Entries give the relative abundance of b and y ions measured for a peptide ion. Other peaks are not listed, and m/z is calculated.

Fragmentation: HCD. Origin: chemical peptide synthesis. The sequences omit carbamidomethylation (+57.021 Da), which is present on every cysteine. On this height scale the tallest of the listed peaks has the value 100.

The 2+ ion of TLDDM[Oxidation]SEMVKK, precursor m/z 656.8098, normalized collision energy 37
147.113	100	y1
215.139	74	b2
275.208	55	y2
374.276	17	y3
505.317	17	y4
721.391	25	y6
868.427	14	y7
1098.481	31	y9

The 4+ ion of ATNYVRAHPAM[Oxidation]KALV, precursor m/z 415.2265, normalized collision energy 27
118.086	14	y1
173.092	16	b2
231.170	13	y2
287.135	1	b3
353.188	1	b6^2
370.546	1	y10^3
373.217	79	y7^2
403.569	1	y11^3
430.302	3	y4
441.747	1	y8^2
452.900	5	b12^3
457.236	8	b8^2
457.924	8	y12^3
495.938	69	y13^3
505.762	3	b9^2
514.273	9	b14^3
529.621	100	y14^3
555.316	3	y10^2
577.338	5	y5
604.850	10	y11^2
648.375	5	y6
678.846	9	b12^2
686.382	13	y12^2
705.368	3	b6
743.403	4	y13^2
745.428	12	y7
776.405	1	b7

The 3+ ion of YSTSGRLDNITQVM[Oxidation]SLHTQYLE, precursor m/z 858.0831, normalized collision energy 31
148.060	94	y1
251.103	26	b2
261.145	90	y2
554.275	21	b10^2
604.799	15	b11^2
668.828	17	b12^2
880.416	45	b8
960.468	36	b17^2
960.972	23	y16^2
990.489	21	y8
994.459	74	b9
1010.991	36	b18^2
1067.533	15	y18^2
1075.021	100	b19^2
1107.543	50	b10
1111.050	18	y19^2
1137.525	21	y9
1156.552	69	b20^2
1208.591	23	b11
1236.593	12	y10
1336.649	20	b12
1435.718	13	b13

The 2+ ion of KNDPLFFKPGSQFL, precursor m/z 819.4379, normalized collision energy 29
132.102	3	y1
243.145	14	b2
279.170	12	y2
358.172	100	b3
407.229	2	y3
455.225	3	b4
551.282	6	y5
568.309	14	b5
616.327	3	b11^2
640.856	8	y11^2
648.335	86	y6
680.356	12	b12^2
698.369	8	y12^2
715.377	20	b6
753.891	15	b13^2
755.390	2	y13^2
776.430	33	y7
862.446	22	b7
923.499	24	y8
990.541	22	b8
1070.567	21	y9
1087.594	1	b9
1144.615	2	b10
1183.651	6	y10
1231.647	4	b11
1280.704	65	y11
1359.706	3	b12
1395.731	12	y12
1509.774	9	y13